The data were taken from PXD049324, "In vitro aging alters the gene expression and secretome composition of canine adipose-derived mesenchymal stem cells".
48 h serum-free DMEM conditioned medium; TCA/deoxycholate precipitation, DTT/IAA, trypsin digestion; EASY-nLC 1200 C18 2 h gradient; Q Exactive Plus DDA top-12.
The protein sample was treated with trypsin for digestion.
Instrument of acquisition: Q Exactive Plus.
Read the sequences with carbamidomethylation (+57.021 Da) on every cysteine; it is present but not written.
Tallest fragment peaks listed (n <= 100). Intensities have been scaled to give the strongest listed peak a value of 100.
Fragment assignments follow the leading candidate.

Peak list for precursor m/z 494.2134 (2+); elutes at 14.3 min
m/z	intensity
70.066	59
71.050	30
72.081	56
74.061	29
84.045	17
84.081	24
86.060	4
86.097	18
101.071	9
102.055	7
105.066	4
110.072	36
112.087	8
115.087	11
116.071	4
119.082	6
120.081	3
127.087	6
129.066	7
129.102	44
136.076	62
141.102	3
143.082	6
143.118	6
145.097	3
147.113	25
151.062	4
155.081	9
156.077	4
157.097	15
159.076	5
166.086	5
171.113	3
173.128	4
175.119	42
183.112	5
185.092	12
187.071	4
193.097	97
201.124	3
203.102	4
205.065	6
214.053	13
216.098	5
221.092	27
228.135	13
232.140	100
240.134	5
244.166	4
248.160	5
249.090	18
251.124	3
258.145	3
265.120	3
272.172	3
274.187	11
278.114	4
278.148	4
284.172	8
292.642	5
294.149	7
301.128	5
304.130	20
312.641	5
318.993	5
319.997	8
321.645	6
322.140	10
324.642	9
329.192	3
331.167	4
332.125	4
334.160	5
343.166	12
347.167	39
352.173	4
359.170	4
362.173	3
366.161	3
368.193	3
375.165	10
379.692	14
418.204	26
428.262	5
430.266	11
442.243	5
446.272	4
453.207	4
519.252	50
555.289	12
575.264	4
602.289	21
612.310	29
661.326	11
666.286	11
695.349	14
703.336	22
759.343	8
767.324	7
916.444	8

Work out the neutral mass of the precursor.
M = (m/z − 1.00728) × 2 = 986.412 Da.

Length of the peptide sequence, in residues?
It has 9 residues.

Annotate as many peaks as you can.
m/z 74.061: imm. T
m/z 112.087: imm. R-NH3
m/z 136.076: imm. Y
m/z 175.119: y1
m/z 193.097: a2
m/z 221.092: b2
m/z 232.140: y2
m/z 251.124: y5-H2O++
m/z 304.130: b3-H2O
m/z 322.140: b3
m/z 324.642: y6-H2O++
m/z 347.167: y3
m/z 375.165: y7-H2O++
m/z 418.204: y4
m/z 519.252: y5
m/z 602.289: y6-CH4SO
m/z 666.286: y6
m/z 703.336: y7-CH4SO

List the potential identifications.
GYTM(+15.99)TAN(+0.98)GR
Reliability: firm

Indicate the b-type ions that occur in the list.
b2 and b3.

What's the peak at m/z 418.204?
m/z 418.204 represents y4, namely the last 4 residues (ANGR), charge 1+.

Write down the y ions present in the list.
y1, y2, y3, y4, y5 and y6.